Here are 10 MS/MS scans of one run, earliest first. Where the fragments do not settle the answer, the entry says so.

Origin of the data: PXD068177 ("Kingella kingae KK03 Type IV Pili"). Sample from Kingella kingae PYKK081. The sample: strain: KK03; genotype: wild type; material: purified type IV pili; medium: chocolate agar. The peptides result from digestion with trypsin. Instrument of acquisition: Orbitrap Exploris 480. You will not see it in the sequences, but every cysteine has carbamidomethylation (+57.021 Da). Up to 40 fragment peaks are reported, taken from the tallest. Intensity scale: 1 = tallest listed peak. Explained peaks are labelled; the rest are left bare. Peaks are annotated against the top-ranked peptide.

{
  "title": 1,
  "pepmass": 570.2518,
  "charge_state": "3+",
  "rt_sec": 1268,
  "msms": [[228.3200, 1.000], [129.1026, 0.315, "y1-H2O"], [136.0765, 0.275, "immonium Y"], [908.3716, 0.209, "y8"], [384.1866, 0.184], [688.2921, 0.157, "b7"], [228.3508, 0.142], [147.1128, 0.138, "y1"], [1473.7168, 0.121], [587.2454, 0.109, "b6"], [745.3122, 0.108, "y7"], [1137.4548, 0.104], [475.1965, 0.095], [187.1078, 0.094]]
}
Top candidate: KGDGNDTLYDSHGSDK
Confidence: 0.90
Other candidates: none
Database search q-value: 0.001

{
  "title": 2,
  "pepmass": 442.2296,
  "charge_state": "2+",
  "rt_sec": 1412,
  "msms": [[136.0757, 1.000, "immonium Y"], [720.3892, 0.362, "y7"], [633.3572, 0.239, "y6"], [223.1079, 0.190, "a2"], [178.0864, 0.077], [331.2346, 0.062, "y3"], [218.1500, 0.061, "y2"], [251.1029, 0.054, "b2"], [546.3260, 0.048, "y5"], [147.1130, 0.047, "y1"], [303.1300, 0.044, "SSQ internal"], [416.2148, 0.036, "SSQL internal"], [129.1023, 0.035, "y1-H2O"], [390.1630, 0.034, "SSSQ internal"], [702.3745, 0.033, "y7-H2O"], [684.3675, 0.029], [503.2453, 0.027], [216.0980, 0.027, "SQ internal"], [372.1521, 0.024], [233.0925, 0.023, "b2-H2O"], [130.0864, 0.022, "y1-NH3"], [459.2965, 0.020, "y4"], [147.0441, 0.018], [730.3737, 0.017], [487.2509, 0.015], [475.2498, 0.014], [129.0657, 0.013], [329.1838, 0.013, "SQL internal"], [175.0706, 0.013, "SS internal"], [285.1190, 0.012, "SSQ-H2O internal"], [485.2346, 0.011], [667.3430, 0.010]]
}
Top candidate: YSSSQLAK
Confidence: 0.99
Other candidates: none
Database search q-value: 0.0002; Taxon: Kingella kingae

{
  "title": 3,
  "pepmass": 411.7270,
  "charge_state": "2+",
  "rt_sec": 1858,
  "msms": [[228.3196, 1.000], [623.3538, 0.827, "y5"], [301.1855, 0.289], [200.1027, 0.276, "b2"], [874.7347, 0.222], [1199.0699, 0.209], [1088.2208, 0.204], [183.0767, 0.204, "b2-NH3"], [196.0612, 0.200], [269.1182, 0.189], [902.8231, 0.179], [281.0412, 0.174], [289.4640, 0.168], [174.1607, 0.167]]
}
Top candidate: AQYAITR
Confidence: 0.60
Other candidates: none

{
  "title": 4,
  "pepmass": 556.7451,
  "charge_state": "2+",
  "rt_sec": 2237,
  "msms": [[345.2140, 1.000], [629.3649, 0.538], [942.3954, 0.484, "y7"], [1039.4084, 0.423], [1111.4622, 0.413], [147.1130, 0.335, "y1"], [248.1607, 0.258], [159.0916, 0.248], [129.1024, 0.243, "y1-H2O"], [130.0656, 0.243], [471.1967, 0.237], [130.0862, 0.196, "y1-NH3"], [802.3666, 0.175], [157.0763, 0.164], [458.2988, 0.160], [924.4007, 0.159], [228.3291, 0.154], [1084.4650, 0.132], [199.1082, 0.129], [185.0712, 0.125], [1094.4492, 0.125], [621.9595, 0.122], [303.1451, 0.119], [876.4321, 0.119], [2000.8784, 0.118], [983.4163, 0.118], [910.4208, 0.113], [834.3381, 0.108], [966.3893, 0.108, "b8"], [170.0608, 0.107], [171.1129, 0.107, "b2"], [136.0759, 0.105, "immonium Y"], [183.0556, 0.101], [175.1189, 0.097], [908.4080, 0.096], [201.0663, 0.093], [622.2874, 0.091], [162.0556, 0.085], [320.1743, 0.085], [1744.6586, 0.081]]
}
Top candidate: GIYHYCGDK
Confidence: 0.85
Other candidates: none
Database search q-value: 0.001; Taxon: Kingella kingae

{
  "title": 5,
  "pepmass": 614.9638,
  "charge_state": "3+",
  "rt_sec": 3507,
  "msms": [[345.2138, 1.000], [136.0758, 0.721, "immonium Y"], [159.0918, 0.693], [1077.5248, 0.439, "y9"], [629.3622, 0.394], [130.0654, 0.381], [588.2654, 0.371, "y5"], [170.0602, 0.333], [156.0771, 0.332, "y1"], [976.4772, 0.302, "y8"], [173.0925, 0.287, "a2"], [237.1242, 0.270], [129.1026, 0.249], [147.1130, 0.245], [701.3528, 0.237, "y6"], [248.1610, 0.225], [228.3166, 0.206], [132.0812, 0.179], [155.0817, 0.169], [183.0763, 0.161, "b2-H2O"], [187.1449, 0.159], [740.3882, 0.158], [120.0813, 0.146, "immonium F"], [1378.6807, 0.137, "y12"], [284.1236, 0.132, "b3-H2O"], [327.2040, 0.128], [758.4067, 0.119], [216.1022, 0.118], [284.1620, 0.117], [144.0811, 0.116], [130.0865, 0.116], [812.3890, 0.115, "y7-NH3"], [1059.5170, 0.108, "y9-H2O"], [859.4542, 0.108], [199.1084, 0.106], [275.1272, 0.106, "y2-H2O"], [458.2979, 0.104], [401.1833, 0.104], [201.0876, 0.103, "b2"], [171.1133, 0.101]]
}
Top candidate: EATYSTLTFQIGHTHH
Confidence: 0.90
Other candidates: none
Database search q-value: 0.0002; Taxon: Kingella kingae

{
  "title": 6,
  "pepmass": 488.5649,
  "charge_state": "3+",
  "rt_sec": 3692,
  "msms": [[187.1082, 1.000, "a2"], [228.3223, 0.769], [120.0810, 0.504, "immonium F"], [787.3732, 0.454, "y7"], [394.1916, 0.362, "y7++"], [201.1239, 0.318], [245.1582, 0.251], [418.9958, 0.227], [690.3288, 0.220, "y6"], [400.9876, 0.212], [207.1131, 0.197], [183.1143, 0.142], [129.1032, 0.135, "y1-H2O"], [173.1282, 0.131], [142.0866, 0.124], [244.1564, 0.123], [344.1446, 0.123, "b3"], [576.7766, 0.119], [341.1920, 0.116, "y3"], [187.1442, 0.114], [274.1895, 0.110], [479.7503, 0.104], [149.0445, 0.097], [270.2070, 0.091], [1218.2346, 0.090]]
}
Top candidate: DVEVSFPADYHGK
Confidence: 0.90
Other candidates: none
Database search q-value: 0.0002; Taxon: Kingella kingae

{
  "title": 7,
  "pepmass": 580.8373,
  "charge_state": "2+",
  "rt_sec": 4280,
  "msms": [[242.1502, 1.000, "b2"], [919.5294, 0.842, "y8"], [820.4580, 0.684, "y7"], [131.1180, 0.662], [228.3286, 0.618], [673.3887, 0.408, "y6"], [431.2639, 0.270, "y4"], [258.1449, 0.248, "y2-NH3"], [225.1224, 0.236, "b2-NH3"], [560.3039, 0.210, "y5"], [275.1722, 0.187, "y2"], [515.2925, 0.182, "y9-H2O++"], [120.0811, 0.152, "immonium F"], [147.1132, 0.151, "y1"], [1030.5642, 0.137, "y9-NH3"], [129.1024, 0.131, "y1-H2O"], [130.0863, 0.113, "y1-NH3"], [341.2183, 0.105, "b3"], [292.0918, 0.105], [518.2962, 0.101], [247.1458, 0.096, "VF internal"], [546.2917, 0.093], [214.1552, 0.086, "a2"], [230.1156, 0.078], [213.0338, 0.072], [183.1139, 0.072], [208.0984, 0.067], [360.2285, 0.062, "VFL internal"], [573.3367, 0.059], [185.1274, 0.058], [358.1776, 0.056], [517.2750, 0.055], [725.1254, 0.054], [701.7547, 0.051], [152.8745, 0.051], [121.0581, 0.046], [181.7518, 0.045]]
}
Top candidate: LQVFLEGVQK
Confidence: 0.99
Other candidates: none
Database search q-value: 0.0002; Taxon: Kingella kingae

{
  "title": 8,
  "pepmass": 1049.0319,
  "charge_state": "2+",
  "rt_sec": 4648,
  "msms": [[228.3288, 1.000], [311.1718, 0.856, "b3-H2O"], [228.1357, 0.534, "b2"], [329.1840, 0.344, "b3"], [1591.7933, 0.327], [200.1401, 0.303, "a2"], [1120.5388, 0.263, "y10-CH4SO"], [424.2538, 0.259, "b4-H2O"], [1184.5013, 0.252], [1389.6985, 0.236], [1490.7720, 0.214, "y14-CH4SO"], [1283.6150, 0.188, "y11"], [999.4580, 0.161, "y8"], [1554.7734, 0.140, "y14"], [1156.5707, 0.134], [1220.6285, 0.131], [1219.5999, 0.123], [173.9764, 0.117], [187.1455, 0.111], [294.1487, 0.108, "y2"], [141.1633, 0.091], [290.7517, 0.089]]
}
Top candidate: NLTITTGLVNANTTEM[Oxidation]LM[Oxidation]K
Confidence: 0.90
Other candidates: none
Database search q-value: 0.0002; Taxon: Kingella kingae

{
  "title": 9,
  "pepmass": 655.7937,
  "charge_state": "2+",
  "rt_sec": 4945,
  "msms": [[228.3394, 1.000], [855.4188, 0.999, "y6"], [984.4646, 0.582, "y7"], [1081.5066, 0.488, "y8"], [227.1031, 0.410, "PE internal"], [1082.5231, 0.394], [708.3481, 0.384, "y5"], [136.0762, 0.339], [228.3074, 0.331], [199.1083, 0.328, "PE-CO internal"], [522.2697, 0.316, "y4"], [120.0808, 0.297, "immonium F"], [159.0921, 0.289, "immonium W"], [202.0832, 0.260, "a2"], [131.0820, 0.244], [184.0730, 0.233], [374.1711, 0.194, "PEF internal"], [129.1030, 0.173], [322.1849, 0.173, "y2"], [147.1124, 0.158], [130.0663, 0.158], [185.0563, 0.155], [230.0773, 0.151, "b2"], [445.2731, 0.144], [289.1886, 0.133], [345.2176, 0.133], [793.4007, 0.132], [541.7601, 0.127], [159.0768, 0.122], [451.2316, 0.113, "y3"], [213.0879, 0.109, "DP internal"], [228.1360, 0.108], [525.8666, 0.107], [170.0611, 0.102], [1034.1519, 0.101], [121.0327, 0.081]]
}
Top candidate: NDPEFWAEFR
Confidence: 0.99
Other candidates: none
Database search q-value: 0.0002; Taxon: Kingella kingae

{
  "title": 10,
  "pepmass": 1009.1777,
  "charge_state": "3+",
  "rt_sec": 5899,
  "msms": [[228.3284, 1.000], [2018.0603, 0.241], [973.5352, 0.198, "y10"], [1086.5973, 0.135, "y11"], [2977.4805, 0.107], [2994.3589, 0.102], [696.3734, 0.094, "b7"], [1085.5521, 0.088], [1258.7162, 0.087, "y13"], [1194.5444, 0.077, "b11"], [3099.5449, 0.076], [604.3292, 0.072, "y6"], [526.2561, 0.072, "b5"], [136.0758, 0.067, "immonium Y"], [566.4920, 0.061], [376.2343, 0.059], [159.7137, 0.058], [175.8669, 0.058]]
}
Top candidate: NPTNVAVYDYGMLDTLTALGVNVGATIDK
Confidence: 0.90
Other candidates: none
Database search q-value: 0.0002; Taxon: Kingella kingae